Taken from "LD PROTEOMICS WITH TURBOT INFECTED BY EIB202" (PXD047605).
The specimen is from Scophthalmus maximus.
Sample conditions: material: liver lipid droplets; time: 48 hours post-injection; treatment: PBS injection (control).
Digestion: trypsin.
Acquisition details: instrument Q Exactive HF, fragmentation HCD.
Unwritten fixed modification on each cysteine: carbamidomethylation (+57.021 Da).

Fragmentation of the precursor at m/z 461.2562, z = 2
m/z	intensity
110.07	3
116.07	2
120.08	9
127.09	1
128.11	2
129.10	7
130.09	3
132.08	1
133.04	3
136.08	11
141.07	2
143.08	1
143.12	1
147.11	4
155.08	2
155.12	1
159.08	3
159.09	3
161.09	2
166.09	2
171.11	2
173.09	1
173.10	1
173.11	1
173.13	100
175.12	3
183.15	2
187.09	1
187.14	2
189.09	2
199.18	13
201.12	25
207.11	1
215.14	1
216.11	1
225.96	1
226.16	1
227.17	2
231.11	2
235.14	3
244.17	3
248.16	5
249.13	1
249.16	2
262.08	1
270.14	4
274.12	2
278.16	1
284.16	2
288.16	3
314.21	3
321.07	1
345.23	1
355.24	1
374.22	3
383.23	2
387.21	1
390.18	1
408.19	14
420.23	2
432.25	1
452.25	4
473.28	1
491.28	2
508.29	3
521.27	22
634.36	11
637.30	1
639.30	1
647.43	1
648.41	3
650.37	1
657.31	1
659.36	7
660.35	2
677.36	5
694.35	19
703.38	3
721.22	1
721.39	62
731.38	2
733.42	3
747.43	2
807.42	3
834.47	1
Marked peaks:
  147.11 y1+
  248.16 y2+
  408.19 y3+
  521.27 y4+
  634.36 y5+
  721.39 y6+
  834.47 y7+
  201.12 b2+
  288.16 b3+
  129.10 y1-H2O+
  130.09 y1-NH3+
  390.18 y3-H2O+
  703.38 y6-H2O+
  270.14 b3-H2O+
  383.23 b4-H2O+
  173.13 a2+
  452.25 precursor-H2O++
  199.18 int. IL-CO
  227.17 int. IL
  262.08 int. CT
  274.12 int. LC
  314.21 int. LSI
  387.21 int. ILC
  133.04 imm C(cam)
Proposed peptide: SLSILCTK
Probability: 99%
Alternative assignments: n/a
Modified residues: only the fixed ones | Elemental formula: C39H72N10O13S | Theoretical neutral mass: 920.5001 Da | Precursor mass error: -2.4 ppm | Matched intensity: 66% | Cleavages seen: 7 of 7 | Measured neutral mass: 920.498 Da